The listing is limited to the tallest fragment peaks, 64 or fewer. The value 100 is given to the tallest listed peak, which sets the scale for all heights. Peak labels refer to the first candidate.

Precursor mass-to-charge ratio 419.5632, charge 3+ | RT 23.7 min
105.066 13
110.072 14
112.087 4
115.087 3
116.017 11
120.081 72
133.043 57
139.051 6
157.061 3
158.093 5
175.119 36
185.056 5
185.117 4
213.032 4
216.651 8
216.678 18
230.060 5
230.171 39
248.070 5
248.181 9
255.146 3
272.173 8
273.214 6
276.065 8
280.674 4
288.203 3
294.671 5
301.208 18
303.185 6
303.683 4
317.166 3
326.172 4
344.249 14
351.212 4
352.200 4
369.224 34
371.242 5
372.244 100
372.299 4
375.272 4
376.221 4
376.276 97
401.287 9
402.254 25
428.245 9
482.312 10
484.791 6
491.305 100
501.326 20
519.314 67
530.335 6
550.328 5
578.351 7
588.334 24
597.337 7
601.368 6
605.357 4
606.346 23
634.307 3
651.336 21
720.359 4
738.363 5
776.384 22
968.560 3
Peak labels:
b2: 372.24
y2: 491.31
y1: 376.28
Imm-F: 120.08
b3: 519.31
Imm-C(cam): 133.04
cleaved tag: 230.17
b4-H2O: 588.33
b4: 606.35
y3: 651.34
b1: 301.21
a2: 344.25
int. C[+57.0215]D: 276.07
a4: 578.35
a1: 273.21
int. SC[+57.0215]-H2O: 230.06
int. SC[+57.0215]: 248.07
y4: 738.36
y3 2+: 326.17
y4-H2O: 720.36
y3-H2O 2+: 317.17
y3-NH3: 634.31
Top hit: [+229.1629]-AAFSC[+57.0215]DK[+229.1629]
Estimated confidence: 0.99
Error: +3.3 ppm
Intensity explained: 65%
Bonds covered: 6 of 6
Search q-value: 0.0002
Precursor neutral mass: 1255.668 Da
Residues whose order the peaks leave open: none
Probable second peptide in the scan: [+229.1629]-TAVC[+57.0215]DIPPR, charge 3, m/z 419.90; its peaks: y1 175.12, y2 272.17, y3 369.22, b2 402.25, y4 482.31, b3 501.33, y5 597.34, b5 776.38

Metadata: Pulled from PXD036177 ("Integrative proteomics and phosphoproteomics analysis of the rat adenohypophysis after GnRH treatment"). Sample: Rattus norvegicus. Sample conditions: material: adenohypophysis; multiplexed conditions: negative control and GnRH (gonadorelin) treated. Peptides were generated by digestion with trypsin. The peptide ions were fragmented by HCD; the mass spectrometer was Q Exactive HF.